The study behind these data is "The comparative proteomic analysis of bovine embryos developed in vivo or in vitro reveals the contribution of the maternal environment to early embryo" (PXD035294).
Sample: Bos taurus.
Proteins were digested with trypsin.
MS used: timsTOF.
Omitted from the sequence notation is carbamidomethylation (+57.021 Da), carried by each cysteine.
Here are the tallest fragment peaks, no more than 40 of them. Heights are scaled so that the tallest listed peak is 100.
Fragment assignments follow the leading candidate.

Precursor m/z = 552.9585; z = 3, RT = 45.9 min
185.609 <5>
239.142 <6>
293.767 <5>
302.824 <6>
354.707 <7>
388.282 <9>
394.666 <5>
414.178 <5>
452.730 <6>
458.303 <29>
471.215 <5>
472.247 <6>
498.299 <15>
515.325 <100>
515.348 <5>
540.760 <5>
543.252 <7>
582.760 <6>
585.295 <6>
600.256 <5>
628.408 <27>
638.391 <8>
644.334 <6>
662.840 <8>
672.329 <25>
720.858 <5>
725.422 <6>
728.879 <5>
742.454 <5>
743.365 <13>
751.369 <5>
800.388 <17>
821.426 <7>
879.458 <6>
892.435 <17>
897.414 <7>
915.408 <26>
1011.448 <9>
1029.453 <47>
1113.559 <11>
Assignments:
mz,ion
458.30,y4
472.25,b4
498.30,y5-NH3
515.33,y5
628.41,y6
644.33,a6
662.84,y13-NH3++
672.33,b6
725.42,y7-NH3
728.88,y14++
742.45,y7
743.37,b7
800.39,b8
897.41,b9-H2O
915.41,b9
1011.45,b10-H2O
1029.45,b10
Call: SLDRAEAGDNLGALVR
Conf.: secure, 99%
Formula: C68H117N23O25; Precursor mass error: -3.3 ppm; Explained intensity: 70%; Bond coverage: 9 of 15; Precursor neutral mass: 1655.854 Da; Residues the ladder does not order: S1-L2, D3-R4, A5-E6, A13-R16